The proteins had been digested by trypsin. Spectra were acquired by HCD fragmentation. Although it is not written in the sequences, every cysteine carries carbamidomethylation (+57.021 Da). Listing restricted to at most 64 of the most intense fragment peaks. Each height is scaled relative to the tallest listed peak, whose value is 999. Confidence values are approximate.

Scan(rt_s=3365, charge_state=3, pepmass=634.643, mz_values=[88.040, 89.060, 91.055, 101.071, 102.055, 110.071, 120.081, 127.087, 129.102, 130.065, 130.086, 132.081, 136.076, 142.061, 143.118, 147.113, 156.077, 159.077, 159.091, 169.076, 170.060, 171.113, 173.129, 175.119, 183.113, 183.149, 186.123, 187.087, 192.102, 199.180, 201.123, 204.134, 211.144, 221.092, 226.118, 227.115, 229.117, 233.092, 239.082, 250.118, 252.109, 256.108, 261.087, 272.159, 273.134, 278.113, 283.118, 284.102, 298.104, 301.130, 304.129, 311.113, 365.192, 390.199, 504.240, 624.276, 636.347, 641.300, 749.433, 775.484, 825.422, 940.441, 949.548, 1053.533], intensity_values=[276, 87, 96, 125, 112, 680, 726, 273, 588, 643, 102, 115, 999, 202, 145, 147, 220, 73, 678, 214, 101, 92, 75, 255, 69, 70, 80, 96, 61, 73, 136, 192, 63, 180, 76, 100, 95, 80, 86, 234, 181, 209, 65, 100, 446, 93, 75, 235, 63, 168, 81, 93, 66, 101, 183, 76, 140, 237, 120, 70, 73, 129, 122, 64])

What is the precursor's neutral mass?
Neutral mass: 1900.907 Da; formula: (m/z − 1.00728) × 3.

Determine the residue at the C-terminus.
That is lysine (K).

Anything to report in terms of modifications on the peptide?
No.

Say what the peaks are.
136.076 immonium Y, 110.071 immonium H, 159.091 immonium W, 129.102 y1-18, 273.134 a2, 88.040 immonium D, 641.300 y6, 284.102 b2-17, 204.134 y2, 504.240 y5, 301.130 b2, 147.113 y1, 940.441 y9, 102.055 immonium E, 130.086 y1-17, 390.199 y4, 272.159 TGL internal, 187.087 y4-17^2+, 186.123 y2-18, 624.276 y6-17, 283.118 b2-18, 825.422 y8, 365.192 IHN internal, 1053.533 y10

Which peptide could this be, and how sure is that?
1) NWNYTGLIDAIHNGEGK | 99%

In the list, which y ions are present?
y1, y2, y4, y5, y6, y8, y9 and y10.